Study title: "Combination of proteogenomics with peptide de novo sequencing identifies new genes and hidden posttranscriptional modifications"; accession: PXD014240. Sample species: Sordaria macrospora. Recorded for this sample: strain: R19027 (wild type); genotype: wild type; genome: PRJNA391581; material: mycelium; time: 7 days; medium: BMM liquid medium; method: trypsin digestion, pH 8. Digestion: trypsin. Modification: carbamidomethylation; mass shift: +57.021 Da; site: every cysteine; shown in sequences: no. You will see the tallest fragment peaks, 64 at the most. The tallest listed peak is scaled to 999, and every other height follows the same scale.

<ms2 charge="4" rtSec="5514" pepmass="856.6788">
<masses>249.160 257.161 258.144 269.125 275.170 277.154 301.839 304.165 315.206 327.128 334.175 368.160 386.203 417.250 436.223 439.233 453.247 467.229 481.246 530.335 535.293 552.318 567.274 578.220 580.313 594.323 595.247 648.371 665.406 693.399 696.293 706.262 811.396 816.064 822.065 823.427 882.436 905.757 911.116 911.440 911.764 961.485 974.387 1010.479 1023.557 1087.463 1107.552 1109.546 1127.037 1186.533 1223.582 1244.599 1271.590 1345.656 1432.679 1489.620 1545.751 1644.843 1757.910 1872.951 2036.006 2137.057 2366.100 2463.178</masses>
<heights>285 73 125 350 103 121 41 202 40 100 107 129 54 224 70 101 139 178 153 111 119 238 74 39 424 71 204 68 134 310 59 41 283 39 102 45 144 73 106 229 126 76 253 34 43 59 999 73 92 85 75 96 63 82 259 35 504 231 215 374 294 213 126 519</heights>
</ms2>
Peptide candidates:
#1 LYGFVIPGNPNDTYDLVLSTHPQAPFYEQK, 99%
Modified residues: none; Molecular formula: C160H231N37O47; Monoisotopic mass: 3422.6823 Da; Mass error: +1.1 ppm; Intensity explained: 80%; Backbone bonds with an ion: 22 of 29; Organism: Sordaria macrospora; Precursor neutral mass: 3422.686 Da
Interpreted peaks: 249.16 = a2, 257.16 = y2-18, 258.14 = y2-17, 269.13 = int(PGN), 275.17 = y2, 277.15 = b2, 304.17 = int(GFV), 327.13 = int(PND), 334.18 = b3, 368.16 = int(YGF), 386.20 = y3-18, 417.25 = int(GFVI), 453.25 = a4, 467.23 = int(YGFV), 481.25 = b4, 552.32 = a5, 567.27 = y4, 580.31 = b5, 595.25 = int(PGNPND), 665.41 = a6, 693.40 = b6, 706.26 = int(PNDTYD), 811.40 = y6, 882.44 = y7, 911.12 = y24(3+), 1010.48 = y8, 1107.55 = y9, 1223.58 = y21-17(2+), 1244.60 = y10, 1345.66 = y11, 1432.68 = y12, 1545.75 = y13, 1644.84 = y14, 1757.91 = y15, 1872.95 = y16, 2036.01 = y17, 2137.06 = y18, 2366.10 = y20, 2463.18 = y21